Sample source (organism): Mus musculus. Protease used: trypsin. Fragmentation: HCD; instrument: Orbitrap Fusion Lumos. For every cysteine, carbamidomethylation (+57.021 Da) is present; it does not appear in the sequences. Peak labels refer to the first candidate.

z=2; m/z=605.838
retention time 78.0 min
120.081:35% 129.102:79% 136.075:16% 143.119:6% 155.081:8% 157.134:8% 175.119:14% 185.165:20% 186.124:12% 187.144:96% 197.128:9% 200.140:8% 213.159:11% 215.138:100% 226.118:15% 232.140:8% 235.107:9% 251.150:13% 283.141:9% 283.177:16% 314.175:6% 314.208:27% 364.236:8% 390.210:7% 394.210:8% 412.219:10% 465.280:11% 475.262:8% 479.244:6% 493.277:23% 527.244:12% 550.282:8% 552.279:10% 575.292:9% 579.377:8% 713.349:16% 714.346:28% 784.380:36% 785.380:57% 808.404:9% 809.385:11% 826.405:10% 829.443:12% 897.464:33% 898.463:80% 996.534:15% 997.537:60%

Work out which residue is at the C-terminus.
R = arginine.

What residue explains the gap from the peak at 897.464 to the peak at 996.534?
Between the peaks lies a gap of 99.070, matching valine (V), for which the residue mass is 99.068.

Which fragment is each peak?
136.075 -> immonium Y, 175.119 -> y1, 187.144 -> a2, 197.128 -> b2-H2O, 215.138 -> b2, 314.208 -> b3, 550.282 -> y4, 713.349 -> y5, 784.380 -> y6, 897.464 -> y7, 996.534 -> y8

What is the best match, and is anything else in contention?
TLVIAYLMMR, firm, 99%

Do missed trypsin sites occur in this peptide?
Missed cleavages: none.

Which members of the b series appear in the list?
b2 and b3.